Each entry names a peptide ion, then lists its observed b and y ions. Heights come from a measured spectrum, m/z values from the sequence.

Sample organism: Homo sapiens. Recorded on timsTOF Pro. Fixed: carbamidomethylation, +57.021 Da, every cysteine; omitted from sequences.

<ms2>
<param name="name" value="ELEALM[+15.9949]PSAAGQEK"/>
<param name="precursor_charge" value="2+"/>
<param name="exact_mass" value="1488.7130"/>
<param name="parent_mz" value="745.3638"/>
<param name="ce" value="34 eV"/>
<mz>443.214 461.235 532.273 556.298 690.342 703.333 787.394 934.430 1086.514 1118.551</mz>
<y>852 999 566 448 441 713 698 529 786 287</y>
<annotation>"b(4)" "y(4)" "y(5)" "b(5)" "y(7)" "b(6)" "y(8)" "y(9)" "b(11)" "y(11)"</annotation>
</ms2>

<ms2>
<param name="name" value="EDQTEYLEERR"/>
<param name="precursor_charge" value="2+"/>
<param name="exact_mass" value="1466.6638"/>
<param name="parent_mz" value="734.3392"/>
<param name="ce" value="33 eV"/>
<mz>331.220 373.135 460.263 474.183 589.305 603.226 702.389 766.289 865.453 994.495 1008.416 1137.458 1223.601</mz>
<y>529 196 483 953 424 457 281 999 327 359 685 144 646</y>
<annotation>"y(2)" "b(3)" "y(3)" "b(4)" "y(4)" "b(5)" "y(5)" "b(6)" "y(6)" "y(7)" "b(8)" "b(9)" "y(9)"</annotation>
</ms2>

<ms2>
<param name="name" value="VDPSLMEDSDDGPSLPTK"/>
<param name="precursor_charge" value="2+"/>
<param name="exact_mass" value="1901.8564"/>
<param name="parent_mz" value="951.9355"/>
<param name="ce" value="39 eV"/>
<mz>345.213 399.187 512.271 643.312 699.404 772.355 814.430 887.382 929.457 974.414 1016.490 1131.516 1260.559 1391.599</mz>
<y>999 619 228 46 304 132 249 304 299 446 279 477 284 390</y>
<annotation>"y(3)" "b(4)" "b(5)" "b(6)" "y(7)" "b(7)" "y(8)" "b(8)" "y(9)" "b(9)" "y(10)" "y(11)" "y(12)" "y(13)"</annotation>
</ms2>

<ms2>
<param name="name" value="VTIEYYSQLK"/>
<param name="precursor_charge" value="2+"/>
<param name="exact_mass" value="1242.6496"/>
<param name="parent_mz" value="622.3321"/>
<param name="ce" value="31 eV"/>
<mz>260.197 388.255 443.250 475.287 606.313 638.351 801.414 930.457 984.467 1043.541 1144.589</mz>
<y>714 457 357 579 167 601 999 773 221 642 158</y>
<annotation>"y(2)" "y(3)" "b(4)" "y(4)" "b(5)" "y(5)" "y(6)" "y(7)" "b(8)" "y(8)" "y(9)"</annotation>
</ms2>

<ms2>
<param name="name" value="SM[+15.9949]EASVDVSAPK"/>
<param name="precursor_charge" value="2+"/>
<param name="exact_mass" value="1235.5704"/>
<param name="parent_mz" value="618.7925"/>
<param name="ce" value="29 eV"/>
<mz>315.203 364.117 402.235 435.154 522.186 616.330 715.398 802.430 873.468 993.419 1002.510</mz>
<y>365 341 999 904 476 840 698 484 404 198 793</y>
<annotation>"y(3)" "b(3)" "y(4)" "b(4)" "b(5)" "y(6)" "y(7)" "y(8)" "y(9)" "b(10)" "y(10)"</annotation>
</ms2>

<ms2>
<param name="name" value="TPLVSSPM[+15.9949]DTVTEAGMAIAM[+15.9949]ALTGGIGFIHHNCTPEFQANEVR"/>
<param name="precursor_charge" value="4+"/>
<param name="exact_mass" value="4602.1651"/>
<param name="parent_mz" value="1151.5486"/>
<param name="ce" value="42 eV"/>
<mz>274.187 411.260 498.292 863.437 944.439 999.966 1028.476 1089.532 1144.555 1190.580 1192.564 1284.624</mz>
<y>197 734 409 386 409 938 779 409 371 605 726 999</y>
<annotation>"y(2)" "b(4)" "b(5)" "y(7)" "b(9)" "y(16)++" "y(17)++" "y(9)" "b(11)" "y(10)" "y(21)++" "y(23)++"</annotation>
</ms2>

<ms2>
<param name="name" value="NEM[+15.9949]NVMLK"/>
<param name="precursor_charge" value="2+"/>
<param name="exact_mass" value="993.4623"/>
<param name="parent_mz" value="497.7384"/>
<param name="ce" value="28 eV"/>
<mz>260.197 391.237 490.306 505.171 604.349 751.384</mz>
<y>999 579 545 624 559 572</y>
<annotation>"y(2)" "y(3)" "y(4)" "b(4)" "y(5)" "y(6)"</annotation>
</ms2>

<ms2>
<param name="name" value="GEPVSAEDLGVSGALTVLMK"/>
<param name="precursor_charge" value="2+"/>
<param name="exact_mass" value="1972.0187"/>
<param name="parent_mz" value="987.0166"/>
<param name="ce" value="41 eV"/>
<mz>284.124 391.237 490.306 541.262 591.353 670.304 704.438 775.475 785.331 832.496 898.415 919.528 955.437 1018.597 1054.505 1075.618 1483.728</mz>
<y>999 733 467 653 637 741 637 862 604 387 733 266 644 379 443 677 500</y>
<annotation>"b(3)" "y(3)" "y(4)" "b(6)" "y(5)" "b(7)" "y(6)" "y(7)" "b(8)" "y(8)" "b(9)" "y(9)" "b(10)" "y(10)" "b(11)" "y(11)" "b(16)"</annotation>
</ms2>

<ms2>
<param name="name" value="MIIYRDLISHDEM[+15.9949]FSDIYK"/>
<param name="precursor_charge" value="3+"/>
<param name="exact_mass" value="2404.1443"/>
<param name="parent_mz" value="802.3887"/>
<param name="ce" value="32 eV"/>
<mz>423.260 453.249 538.287 679.350 750.837 772.388 792.407 807.379 919.423 991.953 1024.475 1048.466 1048.495 1081.017</mz>
<y>687 400 400 493 418 62 475 244 587 543 799 999 56 624</y>
<annotation>"y(3)" "b(7)++" "y(4)" "b(11)++" "y(12)++" "y(6)" "b(6)" "y(13)++" "y(7)" "b(16)++" "y(16)++" "y(8)" "b(17)++" "y(17)++"</annotation>
</ms2>

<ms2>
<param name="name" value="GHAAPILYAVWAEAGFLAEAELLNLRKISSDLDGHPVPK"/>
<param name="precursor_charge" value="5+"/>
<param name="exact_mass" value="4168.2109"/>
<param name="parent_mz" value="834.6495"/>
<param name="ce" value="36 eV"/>
<mz>337.162 434.215 440.287 447.745 497.279 547.299 590.319 625.838 634.367 660.383 749.394 823.446 862.478 888.492 894.483 993.552 1001.576 1151.569 1166.137 1201.656 1258.198</mz>
<y>375 429 299 999 402 771 602 630 413 386 765 516 624 445 179 440 500 386 396 353 288</y>
<annotation>"b(4)" "b(5)" "y(4)" "b(9)++" "b(10)++" "b(6)" "b(11)++" "b(12)++" "y(6)" "b(7)" "y(7)" "b(8)" "y(8)" "y(16)++" "b(9)" "b(10)" "y(18)++" "y(11)" "y(21)++" "y(22)++" "y(23)++"</annotation>
</ms2>

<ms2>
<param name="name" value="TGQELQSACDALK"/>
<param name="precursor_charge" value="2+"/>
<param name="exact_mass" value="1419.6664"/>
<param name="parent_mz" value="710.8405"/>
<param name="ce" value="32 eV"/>
<mz>287.135 416.178 446.261 529.262 606.292 657.320 677.329 744.352 764.361 815.389 892.419 1005.503 1090.447 1134.546 1161.484</mz>
<y>615 816 505 292 585 469 560 432 292 999 420 695 335 457 158</y>
<annotation>"b(3)" "b(4)" "y(4)" "b(5)" "y(5)" "b(6)" "y(6)" "b(7)" "y(7)" "b(8)" "y(8)" "y(9)" "b(10)" "y(10)" "b(11)"</annotation>
</ms2>

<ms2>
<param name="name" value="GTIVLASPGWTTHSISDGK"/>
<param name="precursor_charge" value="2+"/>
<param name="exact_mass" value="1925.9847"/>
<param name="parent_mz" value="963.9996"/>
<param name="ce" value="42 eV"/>
<mz>272.160 319.161 371.229 406.193 484.313 519.277 555.350 606.309 642.382 743.368 844.416 945.464 1285.617 1372.649 1443.686</mz>
<y>666 991 398 398 536 699 309 999 983 901 966 552 439 276 390</y>
<annotation>"b(3)" "y(3)" "b(4)" "y(4)" "b(5)" "y(5)" "b(6)" "y(6)" "b(7)" "y(7)" "y(8)" "y(9)" "y(12)" "y(13)" "y(14)"</annotation>
</ms2>

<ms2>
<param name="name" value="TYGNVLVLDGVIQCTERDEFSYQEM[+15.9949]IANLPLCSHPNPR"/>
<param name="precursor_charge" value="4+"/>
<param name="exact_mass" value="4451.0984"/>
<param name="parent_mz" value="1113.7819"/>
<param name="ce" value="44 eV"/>
<mz>434.198 436.183 483.267 535.251 539.267 648.335 707.358 747.404 882.930 975.515 1077.526 1372.747</mz>
<y>999 876 841 911 806 237 710 798 561 587 762 421</y>
<annotation>"y(7)++" "b(4)" "y(4)" "b(5)" "y(9)++" "b(6)" "y(6)" "b(7)" "y(15)++" "b(9)" "y(9)" "b(13)"</annotation>
</ms2>

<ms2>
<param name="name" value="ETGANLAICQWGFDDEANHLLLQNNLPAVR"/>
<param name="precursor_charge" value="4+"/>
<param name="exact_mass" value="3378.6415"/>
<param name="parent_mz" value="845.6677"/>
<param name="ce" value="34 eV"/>
<mz>274.187 359.156 442.277 456.257 512.799 555.361 586.283 657.320 669.404 751.434 770.404 783.447 786.952 908.987 911.506 930.435 966.500 1024.590 1040.035 1058.494 1068.545 1137.674 1161.585 1235.079 1244.573 1501.860</mz>
<y>114 546 338 895 999 73 250 531 630 468 812 520 515 989 307 385 552 479 562 312 624 166 479 479 297 609</y>
<annotation>"y(2)" "b(4)" "y(4)" "y(8)++" "y(9)++" "y(5)" "b(6)" "b(7)" "y(6)" "y(13)++" "b(8)" "y(7)" "y(14)++" "y(16)++" "y(8)" "b(9)" "y(17)++" "y(9)" "y(18)++" "b(10)" "y(19)++" "y(10)" "y(20)++" "b(22)++" "b(11)" "y(13)"</annotation>
</ms2>